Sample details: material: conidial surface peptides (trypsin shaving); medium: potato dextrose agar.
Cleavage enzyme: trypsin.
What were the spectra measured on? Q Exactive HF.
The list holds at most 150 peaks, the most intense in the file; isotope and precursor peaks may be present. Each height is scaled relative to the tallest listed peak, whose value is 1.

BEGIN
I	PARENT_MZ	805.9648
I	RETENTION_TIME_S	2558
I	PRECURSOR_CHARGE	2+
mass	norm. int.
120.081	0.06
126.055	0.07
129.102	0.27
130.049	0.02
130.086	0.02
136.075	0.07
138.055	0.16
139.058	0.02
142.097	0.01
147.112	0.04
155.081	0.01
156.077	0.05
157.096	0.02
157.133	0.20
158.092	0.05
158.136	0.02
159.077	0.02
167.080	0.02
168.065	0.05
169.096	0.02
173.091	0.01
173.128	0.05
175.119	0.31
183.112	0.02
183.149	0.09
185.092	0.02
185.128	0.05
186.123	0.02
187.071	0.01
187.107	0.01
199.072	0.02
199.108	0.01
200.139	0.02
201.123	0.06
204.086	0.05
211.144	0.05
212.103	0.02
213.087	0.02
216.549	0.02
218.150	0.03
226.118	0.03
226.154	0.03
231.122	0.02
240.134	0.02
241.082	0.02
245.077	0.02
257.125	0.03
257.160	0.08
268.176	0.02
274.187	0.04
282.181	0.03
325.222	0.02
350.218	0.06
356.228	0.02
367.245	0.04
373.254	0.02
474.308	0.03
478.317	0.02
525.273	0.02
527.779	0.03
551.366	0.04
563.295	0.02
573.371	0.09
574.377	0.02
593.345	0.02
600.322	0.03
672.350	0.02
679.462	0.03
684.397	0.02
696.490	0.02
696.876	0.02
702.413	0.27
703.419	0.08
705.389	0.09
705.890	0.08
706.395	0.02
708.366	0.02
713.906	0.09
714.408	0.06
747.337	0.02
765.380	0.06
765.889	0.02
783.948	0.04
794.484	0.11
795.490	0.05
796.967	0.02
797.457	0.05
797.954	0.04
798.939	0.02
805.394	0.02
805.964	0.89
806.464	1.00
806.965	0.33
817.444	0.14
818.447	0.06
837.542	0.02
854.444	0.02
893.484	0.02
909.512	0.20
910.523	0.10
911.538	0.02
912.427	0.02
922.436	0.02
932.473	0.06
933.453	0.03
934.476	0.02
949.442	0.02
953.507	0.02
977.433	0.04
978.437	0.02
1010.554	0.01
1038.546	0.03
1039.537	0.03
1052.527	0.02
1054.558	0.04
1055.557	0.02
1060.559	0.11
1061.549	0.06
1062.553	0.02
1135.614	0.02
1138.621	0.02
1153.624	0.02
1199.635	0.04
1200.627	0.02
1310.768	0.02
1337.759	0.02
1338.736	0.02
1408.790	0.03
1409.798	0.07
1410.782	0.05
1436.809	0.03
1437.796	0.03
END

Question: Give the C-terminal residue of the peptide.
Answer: R = arginine.

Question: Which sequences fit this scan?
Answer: AIPIRKDDEVTVVR 99%

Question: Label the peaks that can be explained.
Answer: y1 (175.119); y2 (274.187); y3 (373.254); y4 (474.308); y5 (573.371); y6 (702.413); y7 (817.444); y8 (932.473); y9 (1060.559); y12²⁺ (713.906); b2 (185.128); b3 (282.181); b5 (551.366); b6 (679.462); b7 (794.484); b8 (909.512); b9 (1038.546); b12 (1337.759); b13 (1436.809); y1-NH3 (158.092); y2-NH3 (257.160); y3-NH3 (356.228); y6-H2O (684.397); y10-NH3 (1199.635); y10-NH3²⁺ (600.322); y12-H2O (1408.790); y12-NH3²⁺ (705.389); a2 (157.133); precursor-H2O²⁺ (796.967); precursor-NH3²⁺ (797.457); precursor²⁺ (805.964); internal-VT-CO (173.128); internal-VT-H2O (183.112); internal-IP-CO (183.149); internal-VT (201.123); internal-IP (211.144); internal-DE (245.077); internal-PIR (367.245); a2 13C (158.136); y5 13C (574.377); y6 13C (703.419); y12-NH3²⁺ 13C (705.890); y12-NH3²⁺ 13C2 (706.395); y12²⁺ 13C (714.408); b7 13C (795.490); precursor-NH3²⁺ 13C (797.954); precursor²⁺ 13C (806.464); precursor²⁺ 13C2 (806.965); y7 13C (818.447); b8 13C (910.523); y10-NH3 13C (1200.627)

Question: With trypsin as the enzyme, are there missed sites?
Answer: 2, located after R5 and K6.

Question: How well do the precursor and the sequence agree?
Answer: The theoretical m/z is 805.9649, which gives an error of -0.1 ppm.

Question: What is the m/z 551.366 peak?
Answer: The ion b5 accounts for m/z 551.366: the first 5 residues (AIPIR), charge 1+.